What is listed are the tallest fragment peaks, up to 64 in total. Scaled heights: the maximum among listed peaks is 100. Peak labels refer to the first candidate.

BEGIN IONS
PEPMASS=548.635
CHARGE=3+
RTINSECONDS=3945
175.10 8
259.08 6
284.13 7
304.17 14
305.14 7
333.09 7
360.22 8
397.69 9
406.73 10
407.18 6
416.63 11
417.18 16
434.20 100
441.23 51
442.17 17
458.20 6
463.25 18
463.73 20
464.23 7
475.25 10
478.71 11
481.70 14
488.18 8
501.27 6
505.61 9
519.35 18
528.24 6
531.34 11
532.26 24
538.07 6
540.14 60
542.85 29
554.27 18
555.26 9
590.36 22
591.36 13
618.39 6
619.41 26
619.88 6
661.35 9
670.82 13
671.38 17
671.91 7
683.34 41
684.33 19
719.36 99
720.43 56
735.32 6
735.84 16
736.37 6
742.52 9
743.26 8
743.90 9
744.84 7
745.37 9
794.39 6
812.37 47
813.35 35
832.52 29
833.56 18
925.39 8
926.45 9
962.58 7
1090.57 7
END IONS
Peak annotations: 719.36 -> b4; 720.43 -> b4 isotope; 441.23 -> y3; 812.37 -> y6; 683.34 -> y5; 542.85 -> parent-H2O^3; 832.52 -> b5; 590.36 -> b3; 463.73 -> y7^2; 684.33 -> y5 isotope; 554.27 -> y4; 519.35 -> b2; 833.56 -> b5 isotope; 442.17 -> y3 isotope; 735.84 -> b10^2; 304.17 -> y2; 670.82 -> b9^2; 416.63 -> b5^2; 406.73 -> y6^2; 397.69 -> y6-H2O^2; 925.39 -> y7; 175.10 -> y1; 360.22 -> b4^2; 1090.57 -> b7; 794.39 -> y6-H2O; 528.24 -> y8^2; 501.27 -> b2-H2O
Peptide candidates:
1. (tmtpro)-LTAEIEELHER (0.99)
Modified residues: a TMTpro tag on the N-terminus | Chemical formula: C65[13C]7H119N17[15N]2O24 | Calculated monoisotopic mass: 1642.8851 Da | Protein: Putative M protein (KY5_5515c, A0A291QGF4) | Location: 1129-1139 | Species: Streptomyces formicae | Measured neutral mass: 1642.883 Da

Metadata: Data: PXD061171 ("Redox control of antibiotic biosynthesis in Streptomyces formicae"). The sample is from Streptomyces formicae. Sample details: material: whole-cell biomass; medium: SFM agar; time: 5 days growth. Protease used: trypsin. Mass spectrometer Orbitrap Eclipse, fragmentation CID. Fragments were measured at unit resolution, so match them within 0.5 m/z.